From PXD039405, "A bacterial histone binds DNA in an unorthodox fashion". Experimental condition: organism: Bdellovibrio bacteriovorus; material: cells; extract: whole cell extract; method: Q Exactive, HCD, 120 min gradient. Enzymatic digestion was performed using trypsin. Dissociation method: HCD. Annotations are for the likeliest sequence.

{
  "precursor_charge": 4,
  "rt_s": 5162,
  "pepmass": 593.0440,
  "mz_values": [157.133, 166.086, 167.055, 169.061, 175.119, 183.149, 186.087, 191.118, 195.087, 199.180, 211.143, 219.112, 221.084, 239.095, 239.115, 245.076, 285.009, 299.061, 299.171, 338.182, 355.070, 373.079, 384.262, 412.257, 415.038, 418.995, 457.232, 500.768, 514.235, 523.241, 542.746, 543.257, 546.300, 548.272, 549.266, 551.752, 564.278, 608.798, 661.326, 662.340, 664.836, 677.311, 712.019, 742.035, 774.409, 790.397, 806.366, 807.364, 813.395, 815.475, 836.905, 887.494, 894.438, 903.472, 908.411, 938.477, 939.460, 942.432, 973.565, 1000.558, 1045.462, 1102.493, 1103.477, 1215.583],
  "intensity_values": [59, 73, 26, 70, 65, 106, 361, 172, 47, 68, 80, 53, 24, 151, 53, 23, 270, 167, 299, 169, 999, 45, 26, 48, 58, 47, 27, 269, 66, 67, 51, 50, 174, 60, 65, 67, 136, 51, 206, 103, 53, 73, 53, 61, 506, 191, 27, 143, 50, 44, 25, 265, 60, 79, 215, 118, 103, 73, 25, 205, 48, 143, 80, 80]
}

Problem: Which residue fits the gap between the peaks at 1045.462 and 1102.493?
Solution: The match is glycine (G): gap 57.031, residue mass 57.021.

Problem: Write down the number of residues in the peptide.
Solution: Its length is 20 residues.

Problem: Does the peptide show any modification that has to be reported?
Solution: No reportable modification.

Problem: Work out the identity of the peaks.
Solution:
y7 908.411
a2 191.118
y2 338.182
y9 1102.493
y6 807.364
y4 564.278
y10 1215.583
b8 942.432
y9²⁺ 551.752
y8²⁺ 523.241
y8-H2O²⁺ 514.235
y1 175.119
b16-H2O²⁺ 894.438
b2 219.112
y11²⁺ 664.836
y9-H2O²⁺ 542.746
b7 813.395
y8 1045.462
internal IDEV 457.232

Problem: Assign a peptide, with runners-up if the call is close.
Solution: {"FAQTHIDEVIIGHTNEPEYR": "confident, 99%"}
Apparently also in the isolation window: GQLILDGGSGIR (2+), giving b2 186.087, b3 299.171, b4 412.257, y6 546.300, y7 661.326, y8 774.409, y9 887.494